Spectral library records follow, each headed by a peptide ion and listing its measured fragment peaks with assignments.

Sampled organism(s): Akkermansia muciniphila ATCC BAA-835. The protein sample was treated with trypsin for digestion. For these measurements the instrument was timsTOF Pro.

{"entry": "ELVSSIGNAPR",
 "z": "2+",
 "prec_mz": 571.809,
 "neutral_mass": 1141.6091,
 "peakList": [[215.1399, 14.5, "a2"], [225.1198, 2.9, "b2-H2O"], [230.1502, 2.3], [243.1302, 4.8, "b2"], [251.1026, 2.7], [255.1448, 2.4, "y2-NH3"], [258.1836, 2.9], [273.1768, 2.4], [279.1577, 2.1], [324.1913, 4.8, "b3-H2O"], [326.1689, 3.1], [329.1815, 3.6], [332.1387, 2.2], [343.2040, 7.5, "y3"], [349.6865, 3.8], [357.6956, 2.4, "y7++"], [389.1864, 2.2], [397.1697, 2.2], [411.2244, 2.4, "b4-H2O"], [423.2154, 2.8], [425.2193, 2.2], [428.7399, 2.2], [429.2397, 3.5, "b4"], [434.2113, 2.3], [441.7444, 4.1, "y9-H2O++"], [450.7529, 3.6, "y9++"], [457.2518, 3.9, "y4"], [462.2305, 4.6], [463.2182, 2.2], [485.2690, 2.7], [498.2527, 6.1, "b5-H2O"], [507.2909, 3.0, "y10++"], [514.2708, 59.6, "y5"], [522.2580, 2.3], [535.7607, 2.6], [554.7960, 2.8], [565.3322, 2.5], [573.7504, 2.3], [583.3356, 2.7], [593.3218, 4.5], [606.3304, 2.6], [607.3290, 2.9], [627.3563, 34.8, "y6"], [631.3574, 3.8], [632.3000, 5.6], [632.3107, 4.2], [680.3403, 2.6], [681.3268, 2.6], [689.4113, 2.3], [714.0520, 2.3], [714.3847, 45.5, "y7"], [719.3295, 8.5], [719.3481, 3.1], [744.4269, 3.4], [783.4143, 2.3, "y8-H2O"], [784.3929, 6.1, "y8-NH3"], [801.1475, 2.7], [801.3821, 4.7], [801.4169, 100.0, "y8"], [802.7872, 2.6], [839.4312, 6.8], [864.4714, 2.7], [900.4820, 34.9, "y9"], [1142.6187, 28.8]]}
Conf.: 0.99